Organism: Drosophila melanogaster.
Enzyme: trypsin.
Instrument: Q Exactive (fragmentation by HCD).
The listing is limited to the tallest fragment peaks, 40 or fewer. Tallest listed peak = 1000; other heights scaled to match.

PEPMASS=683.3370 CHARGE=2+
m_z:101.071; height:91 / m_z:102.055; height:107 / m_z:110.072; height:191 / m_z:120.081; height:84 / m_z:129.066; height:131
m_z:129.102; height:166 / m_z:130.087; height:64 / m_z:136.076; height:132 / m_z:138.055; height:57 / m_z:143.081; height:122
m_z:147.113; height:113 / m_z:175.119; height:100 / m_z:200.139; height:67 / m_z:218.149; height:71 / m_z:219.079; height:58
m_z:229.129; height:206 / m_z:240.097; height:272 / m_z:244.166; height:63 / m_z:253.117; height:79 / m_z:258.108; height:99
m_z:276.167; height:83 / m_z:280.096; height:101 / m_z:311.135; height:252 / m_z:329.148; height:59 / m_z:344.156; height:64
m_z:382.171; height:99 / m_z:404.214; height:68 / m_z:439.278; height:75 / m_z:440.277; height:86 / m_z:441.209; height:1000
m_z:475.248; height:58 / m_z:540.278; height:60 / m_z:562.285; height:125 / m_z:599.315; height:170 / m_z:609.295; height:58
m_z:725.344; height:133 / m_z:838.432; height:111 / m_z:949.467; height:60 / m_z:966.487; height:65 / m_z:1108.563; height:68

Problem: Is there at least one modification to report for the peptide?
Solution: No, none.

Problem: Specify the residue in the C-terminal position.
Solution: K, lysine.

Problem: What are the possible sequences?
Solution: EQAAQLYSAGEAK (confidence 0.99)

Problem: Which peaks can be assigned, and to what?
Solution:
ion	m/z
b2-H2O	240.097
b3-H2O	311.135
y1-H2O	129.102
y7	725.344
imm(Y)	136.076
y6	562.285
y1	147.113
y8	838.432
a1	102.055
b2	258.108
b4-H2O	382.171
imm(Q)	101.071
y2	218.149
y11	1108.563
y4	404.214
y2-H2O	200.139
y9	966.487
y1-NH3	130.087
y9-NH3	949.467
b3	329.148
y5	475.248

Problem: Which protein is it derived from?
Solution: Annexin B10 (AnxB10, P22465), residues 175 to 187.

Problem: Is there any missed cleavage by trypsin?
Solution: The peptide contains none.